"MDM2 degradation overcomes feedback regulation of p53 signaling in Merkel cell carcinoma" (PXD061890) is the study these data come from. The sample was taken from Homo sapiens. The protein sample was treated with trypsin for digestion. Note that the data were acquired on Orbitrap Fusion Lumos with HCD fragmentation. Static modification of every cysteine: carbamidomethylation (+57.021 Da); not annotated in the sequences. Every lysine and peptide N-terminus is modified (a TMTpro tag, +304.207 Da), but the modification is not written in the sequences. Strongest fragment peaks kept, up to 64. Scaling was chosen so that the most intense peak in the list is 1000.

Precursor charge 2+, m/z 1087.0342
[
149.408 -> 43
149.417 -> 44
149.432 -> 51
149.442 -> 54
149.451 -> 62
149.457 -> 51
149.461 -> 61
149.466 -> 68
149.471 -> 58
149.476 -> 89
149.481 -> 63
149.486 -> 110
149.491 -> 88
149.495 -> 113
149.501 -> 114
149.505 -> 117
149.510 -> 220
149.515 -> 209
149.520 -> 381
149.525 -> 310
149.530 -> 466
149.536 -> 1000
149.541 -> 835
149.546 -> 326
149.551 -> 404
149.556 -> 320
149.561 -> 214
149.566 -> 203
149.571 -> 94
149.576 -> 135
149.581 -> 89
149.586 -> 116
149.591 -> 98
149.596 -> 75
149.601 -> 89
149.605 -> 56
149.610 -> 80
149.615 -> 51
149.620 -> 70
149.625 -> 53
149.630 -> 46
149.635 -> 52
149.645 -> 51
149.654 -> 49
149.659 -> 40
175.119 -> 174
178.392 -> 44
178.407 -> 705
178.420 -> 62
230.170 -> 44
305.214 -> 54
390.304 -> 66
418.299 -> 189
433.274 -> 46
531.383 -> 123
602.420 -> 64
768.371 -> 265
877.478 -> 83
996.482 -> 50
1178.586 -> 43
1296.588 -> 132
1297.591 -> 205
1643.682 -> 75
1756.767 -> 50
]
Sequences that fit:
* LLACDGNEIDTMFVDR - 90%
Elemental formula: C86[13C]7H150N22[15N]2O31S2
Mass error: +1.0 ppm
Share of listed intensity explained: 14%
Protein: Phosphatidylserine lipase ABHD16A (ABHD16A, O95870)
Position in protein: 255-270
Order not shown by the fragments: C4-D5, G6-E8, I9-D10, T11-D15
Identified fragments: {"175.119": "y1", "768.371": "y6", "996.482": "y8", "1296.588": "y11", "418.299": "b1", "531.383": "b2", "602.420": "b3", "877.478": "b5", "390.304": "a1", "305.214": "tag ion", "1297.591": "y11 isotope"}